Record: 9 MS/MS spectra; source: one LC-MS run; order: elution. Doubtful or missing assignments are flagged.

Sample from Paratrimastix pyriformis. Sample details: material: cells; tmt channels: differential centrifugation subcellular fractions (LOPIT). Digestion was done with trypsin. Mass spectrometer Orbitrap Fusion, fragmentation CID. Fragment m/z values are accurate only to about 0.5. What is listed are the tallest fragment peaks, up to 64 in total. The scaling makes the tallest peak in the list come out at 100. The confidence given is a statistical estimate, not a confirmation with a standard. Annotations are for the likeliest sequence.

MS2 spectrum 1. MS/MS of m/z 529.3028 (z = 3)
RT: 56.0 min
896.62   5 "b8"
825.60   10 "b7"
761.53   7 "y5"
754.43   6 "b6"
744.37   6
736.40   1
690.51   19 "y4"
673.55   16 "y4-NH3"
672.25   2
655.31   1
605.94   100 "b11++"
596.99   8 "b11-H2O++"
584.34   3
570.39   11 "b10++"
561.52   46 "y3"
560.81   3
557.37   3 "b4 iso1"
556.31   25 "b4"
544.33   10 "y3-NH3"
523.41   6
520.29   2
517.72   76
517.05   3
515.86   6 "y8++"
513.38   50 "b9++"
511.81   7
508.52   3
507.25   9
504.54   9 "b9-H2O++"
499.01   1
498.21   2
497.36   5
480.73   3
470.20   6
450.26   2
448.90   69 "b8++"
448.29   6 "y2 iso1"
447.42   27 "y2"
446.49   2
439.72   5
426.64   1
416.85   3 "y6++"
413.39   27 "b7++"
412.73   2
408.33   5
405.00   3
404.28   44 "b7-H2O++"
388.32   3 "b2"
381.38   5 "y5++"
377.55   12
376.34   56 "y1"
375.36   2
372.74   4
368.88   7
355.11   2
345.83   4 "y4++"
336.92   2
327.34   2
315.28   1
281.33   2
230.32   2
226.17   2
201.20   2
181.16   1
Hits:
* [TMT6plex]-SAPAPTAAENAK[TMT6plex] 0.99
Theoretical neutral mass: 1584.8877 Da
Share of listed intensity explained: 74%
Organism: Paratrimastix pyriformis

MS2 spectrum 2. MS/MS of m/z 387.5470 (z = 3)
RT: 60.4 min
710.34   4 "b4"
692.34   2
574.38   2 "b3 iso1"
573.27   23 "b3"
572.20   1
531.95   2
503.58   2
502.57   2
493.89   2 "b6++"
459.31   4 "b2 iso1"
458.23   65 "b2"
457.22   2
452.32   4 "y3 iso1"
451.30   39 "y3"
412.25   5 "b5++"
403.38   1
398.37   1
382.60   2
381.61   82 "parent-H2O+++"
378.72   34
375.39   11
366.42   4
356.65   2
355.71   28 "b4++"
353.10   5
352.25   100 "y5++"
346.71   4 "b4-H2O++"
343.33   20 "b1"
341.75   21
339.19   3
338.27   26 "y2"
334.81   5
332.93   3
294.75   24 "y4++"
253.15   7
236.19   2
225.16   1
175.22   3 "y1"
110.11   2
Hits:
* [TMT6plex]-LDN[Deamidated]HLYR 0.98
Theoretical neutral mass: 1159.6189 Da
Share of listed intensity explained: 79%
Organism: Paratrimastix pyriformis

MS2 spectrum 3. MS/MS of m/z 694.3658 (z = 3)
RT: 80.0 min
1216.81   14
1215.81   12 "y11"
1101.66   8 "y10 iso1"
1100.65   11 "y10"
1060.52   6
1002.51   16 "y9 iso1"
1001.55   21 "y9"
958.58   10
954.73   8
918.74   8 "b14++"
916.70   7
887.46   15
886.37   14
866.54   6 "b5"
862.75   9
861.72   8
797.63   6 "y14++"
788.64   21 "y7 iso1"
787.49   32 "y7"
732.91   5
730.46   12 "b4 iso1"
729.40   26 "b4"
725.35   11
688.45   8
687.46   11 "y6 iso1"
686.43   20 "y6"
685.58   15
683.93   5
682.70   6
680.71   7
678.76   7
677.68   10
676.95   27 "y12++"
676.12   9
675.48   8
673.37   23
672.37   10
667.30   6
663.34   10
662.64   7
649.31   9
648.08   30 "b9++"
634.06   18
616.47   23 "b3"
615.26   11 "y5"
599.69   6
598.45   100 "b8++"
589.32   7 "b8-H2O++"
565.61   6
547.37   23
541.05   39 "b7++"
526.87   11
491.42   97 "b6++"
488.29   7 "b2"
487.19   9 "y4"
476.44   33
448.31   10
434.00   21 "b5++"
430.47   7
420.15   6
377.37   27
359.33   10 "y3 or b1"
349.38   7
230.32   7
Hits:
* [TMT6plex]-EEQIHN[Deamidated]VDVTAQQIAR 0.98
Theoretical neutral mass: 2080.0752 Da
Share of listed intensity explained: 59%
Organism: Paratrimastix pyriformis

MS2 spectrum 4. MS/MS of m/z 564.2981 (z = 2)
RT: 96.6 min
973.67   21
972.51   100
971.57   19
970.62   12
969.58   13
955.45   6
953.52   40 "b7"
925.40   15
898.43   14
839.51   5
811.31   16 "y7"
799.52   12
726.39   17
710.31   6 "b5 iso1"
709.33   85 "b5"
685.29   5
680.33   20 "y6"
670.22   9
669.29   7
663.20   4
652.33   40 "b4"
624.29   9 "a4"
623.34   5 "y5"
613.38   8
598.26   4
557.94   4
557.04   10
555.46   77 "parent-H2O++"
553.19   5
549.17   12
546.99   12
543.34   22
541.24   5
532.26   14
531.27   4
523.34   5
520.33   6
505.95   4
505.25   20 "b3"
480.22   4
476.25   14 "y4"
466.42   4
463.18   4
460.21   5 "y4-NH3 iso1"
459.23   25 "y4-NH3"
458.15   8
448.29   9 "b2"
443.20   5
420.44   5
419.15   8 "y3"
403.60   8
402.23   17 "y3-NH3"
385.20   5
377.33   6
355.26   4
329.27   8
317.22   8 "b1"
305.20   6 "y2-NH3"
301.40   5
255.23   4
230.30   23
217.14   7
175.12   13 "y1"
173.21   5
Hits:
* [TMT6plex]-SMGFGPFR 0.99
Theoretical neutral mass: 1126.5796 Da
Share of listed intensity explained: 47%
Organism: Paratrimastix pyriformis

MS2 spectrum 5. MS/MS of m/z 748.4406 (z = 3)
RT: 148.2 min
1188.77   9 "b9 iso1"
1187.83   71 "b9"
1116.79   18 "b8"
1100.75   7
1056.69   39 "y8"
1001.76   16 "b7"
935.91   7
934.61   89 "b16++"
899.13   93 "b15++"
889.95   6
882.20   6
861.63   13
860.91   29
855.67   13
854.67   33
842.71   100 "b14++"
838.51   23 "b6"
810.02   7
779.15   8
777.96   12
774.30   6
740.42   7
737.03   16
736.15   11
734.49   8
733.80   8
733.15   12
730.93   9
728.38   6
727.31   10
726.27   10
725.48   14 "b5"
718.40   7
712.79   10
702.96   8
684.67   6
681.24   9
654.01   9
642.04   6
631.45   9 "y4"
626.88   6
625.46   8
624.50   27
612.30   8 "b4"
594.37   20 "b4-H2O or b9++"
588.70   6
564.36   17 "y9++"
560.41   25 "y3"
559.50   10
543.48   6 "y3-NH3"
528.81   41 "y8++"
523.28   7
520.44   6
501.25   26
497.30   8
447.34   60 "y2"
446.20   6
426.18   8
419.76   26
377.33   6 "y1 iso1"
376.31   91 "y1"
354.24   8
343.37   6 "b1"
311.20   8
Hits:
* [TMT6plex]-LPATLLYDAPN[Deamidated]VNALAK[TMT6plex] 0.75
* [TMT6plex]-LPATLLYDAPNVN[Deamidated]ALAK[TMT6plex] 0.20
Too few site-determining ions to place the modification firmly.
Organism: Paratrimastix pyriformis

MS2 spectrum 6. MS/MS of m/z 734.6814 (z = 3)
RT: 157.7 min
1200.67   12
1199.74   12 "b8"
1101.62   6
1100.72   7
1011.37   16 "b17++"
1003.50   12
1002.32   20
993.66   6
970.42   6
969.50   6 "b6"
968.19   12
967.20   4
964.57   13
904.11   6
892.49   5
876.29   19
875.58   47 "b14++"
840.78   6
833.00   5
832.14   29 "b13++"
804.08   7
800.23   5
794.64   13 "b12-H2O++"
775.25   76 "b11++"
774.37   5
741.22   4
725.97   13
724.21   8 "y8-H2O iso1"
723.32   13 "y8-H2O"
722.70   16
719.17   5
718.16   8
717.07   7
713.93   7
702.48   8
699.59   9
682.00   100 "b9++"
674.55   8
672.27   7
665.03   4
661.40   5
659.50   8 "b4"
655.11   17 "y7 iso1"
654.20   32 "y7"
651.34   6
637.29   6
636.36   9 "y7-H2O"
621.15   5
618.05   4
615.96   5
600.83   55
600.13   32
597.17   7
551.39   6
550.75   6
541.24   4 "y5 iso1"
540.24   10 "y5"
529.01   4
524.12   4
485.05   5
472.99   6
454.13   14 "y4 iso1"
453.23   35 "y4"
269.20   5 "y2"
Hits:
* [TMT6plex]-VNTDYFMVYVSGGSPSSY 0.90
Theoretical neutral mass: 2201.0190 Da
Share of listed intensity explained: 53%
Organism: Paratrimastix pyriformis

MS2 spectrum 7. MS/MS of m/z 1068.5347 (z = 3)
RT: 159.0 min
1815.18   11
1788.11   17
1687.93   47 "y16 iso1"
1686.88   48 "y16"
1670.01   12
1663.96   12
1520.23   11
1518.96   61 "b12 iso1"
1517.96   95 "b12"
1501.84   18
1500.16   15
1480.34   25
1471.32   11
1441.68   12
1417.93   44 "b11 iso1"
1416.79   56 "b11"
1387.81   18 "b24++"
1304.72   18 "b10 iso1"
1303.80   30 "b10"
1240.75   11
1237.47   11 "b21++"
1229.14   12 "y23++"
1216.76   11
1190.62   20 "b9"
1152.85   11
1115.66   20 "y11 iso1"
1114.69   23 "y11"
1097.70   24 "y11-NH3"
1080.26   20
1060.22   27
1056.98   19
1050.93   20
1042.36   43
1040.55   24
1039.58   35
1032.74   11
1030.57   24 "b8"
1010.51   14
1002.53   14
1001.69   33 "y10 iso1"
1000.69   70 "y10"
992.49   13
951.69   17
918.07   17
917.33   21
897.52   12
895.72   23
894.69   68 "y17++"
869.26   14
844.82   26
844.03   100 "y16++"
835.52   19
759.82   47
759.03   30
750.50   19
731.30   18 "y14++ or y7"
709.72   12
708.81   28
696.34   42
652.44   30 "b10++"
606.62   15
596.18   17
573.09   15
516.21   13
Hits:
* [TMT6plex]-DAN[Deamidated]TDAVLC[Carbamidomethyl]ILTPQDMTNPTATAEAIAR 0.80
* something unlisted 0.20

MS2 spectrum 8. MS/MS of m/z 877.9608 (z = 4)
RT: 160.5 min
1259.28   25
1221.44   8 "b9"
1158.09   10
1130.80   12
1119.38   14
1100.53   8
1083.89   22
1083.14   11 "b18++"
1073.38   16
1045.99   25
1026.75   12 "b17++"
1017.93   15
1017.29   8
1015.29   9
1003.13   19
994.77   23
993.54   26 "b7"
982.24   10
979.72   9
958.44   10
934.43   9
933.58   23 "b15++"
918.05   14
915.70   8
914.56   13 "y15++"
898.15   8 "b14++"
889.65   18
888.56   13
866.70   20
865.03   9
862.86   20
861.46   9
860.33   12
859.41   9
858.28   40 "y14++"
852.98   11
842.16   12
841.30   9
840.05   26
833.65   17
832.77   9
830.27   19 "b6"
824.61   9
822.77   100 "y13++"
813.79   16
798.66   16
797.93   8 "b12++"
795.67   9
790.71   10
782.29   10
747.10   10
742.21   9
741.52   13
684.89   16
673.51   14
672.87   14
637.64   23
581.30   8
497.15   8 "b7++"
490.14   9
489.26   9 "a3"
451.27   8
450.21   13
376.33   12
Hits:
* [TMT6plex]-SAEQANYPMFLLSLAGELANN[Deamidated]EK[TMT6plex]PSQAR 0.40
* [TMT6plex]-SAEQANYPMFLLSLAGELAN[Deamidated]NEK[TMT6plex]PSQAR 0.25
* [TMT6plex]-SAEQANYPMFLLSLAGELANNEK[TMT6plex]PSQ[Deamidated]AR 0.15
* something unlisted 0.20
Too few site-determining ions to place the modification firmly.
Organism: Paratrimastix pyriformis

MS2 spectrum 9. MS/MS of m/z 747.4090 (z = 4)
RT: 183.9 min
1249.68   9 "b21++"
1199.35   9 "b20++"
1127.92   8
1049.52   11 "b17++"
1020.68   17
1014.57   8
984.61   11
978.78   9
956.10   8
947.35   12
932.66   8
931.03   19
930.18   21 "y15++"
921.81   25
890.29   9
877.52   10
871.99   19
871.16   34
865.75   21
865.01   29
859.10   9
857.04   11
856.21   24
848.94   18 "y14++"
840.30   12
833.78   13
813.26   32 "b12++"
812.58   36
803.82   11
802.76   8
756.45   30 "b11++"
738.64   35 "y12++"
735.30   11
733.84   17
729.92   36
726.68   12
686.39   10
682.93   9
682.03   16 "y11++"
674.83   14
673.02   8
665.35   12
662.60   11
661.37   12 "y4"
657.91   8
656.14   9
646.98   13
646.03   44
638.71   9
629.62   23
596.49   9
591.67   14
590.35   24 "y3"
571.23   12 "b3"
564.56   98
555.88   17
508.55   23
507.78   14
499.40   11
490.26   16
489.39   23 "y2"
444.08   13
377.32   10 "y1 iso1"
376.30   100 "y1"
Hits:
* [TMT6plex]-LDLSNN[Deamidated]QLYGYLSSELGDLATLK[TMT6plex] 0.30
* [TMT6plex]-LDLSN[Deamidated]NQLYGYLSSELGDLATLK[TMT6plex] 0.30
* [TMT6plex]-LDLSNNQLYGYLSSELGDLATLK[TMT6plex] selected as M+1 0.25
* something unlisted 0.15
A deamidated peptide is hard to tell from a heavier isotope of the unmodified one.
Organism: Paratrimastix pyriformis